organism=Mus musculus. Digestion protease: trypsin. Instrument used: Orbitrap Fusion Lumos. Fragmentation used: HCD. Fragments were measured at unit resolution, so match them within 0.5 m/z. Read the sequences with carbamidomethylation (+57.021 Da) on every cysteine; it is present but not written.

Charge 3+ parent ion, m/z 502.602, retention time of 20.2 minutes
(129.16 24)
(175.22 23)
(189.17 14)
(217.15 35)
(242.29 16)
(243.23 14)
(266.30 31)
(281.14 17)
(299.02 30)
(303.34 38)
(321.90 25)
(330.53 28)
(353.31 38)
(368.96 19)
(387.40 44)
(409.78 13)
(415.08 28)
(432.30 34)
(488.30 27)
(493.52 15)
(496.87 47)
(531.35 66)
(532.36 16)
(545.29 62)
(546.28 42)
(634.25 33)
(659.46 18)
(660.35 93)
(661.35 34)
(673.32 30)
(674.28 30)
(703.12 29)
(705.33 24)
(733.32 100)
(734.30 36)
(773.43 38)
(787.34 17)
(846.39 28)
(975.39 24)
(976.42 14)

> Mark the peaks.
y_1 = 175.22, b_2 = 189.17, y_4²⁺ = 266.30, y_2 = 303.34, y_6²⁺ = 387.40, y_3 = 432.30, b_9²⁺ = 488.30, precursor-H2O³⁺ = 496.87, y_4 = 531.35, y_4 isotope = 532.36, b_6 = 634.25, y_11²⁺ = 659.46, y_5 = 660.35, y_5 isotope = 661.35, y_12²⁺ = 703.12, b_7 = 733.32, b_7 isotope = 734.30, y_6 = 773.43, b_8 = 846.39, b_9 = 975.39, b_9 isotope = 976.42

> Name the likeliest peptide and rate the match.
TSDRSSVLEVEKR (prob. 99%)

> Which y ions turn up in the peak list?
y1, y2, y3, y4, y5, y6, y11 and y12.